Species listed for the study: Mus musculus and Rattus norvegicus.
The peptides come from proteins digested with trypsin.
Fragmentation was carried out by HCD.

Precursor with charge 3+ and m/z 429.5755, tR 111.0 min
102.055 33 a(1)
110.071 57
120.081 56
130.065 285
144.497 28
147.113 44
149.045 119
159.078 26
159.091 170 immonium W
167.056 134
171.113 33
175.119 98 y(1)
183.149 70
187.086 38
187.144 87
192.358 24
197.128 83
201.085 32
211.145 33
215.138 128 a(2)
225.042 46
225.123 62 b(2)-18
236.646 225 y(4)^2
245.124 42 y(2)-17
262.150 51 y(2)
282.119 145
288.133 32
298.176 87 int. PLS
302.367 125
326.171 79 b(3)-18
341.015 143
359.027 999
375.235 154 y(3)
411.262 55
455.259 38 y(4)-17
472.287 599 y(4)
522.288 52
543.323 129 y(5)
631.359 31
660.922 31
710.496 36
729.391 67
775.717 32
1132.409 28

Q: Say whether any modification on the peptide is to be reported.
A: No, none.

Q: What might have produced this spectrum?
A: ELTITWAPLSR (prob. 99%)

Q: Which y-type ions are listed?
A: y1, y2, y3, y4 and y5.